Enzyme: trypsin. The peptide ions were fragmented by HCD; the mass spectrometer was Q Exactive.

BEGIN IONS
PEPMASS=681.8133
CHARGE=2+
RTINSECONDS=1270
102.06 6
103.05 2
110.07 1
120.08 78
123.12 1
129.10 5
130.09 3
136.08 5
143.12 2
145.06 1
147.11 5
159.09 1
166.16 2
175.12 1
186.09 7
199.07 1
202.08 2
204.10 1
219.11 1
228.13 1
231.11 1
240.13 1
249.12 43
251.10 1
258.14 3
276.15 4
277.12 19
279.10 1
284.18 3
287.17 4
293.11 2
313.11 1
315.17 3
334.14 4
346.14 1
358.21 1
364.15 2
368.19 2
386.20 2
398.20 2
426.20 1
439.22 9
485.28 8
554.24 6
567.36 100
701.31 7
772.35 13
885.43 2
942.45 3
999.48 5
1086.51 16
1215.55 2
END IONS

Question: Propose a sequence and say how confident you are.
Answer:
* FESGGIAFDYEK: 0.99

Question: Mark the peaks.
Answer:
120.08,immonium F
249.12,a2
277.12,b2
1086.51,y10
772.35,y6
439.22,y3
701.31,y5
554.24,y4
102.06,immonium E
147.11,y1
999.48,y9
136.08,immonium Y
129.10,y1-H2O
276.15,y2
334.14,internal AFD
258.14,y2-H2O
942.45,y8
130.09,y1-NH3
315.17,internal SGGI
885.43,y7
202.08,internal SGG
364.15,b3
1215.55,y11
293.11,internal YE
251.10,internal DY-CO
145.06,internal SG
228.13,internal GGI
219.11,internal AF
346.14,b3-H2O
279.10,internal DY

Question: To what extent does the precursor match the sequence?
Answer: The m/z should be 681.8142 in theory, so the error is -1.4 ppm.

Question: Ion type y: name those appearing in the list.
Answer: y1, y2, y3, y4, y5, y6, y7, y8, y9, y10 and y11.

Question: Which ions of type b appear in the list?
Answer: b2 and b3.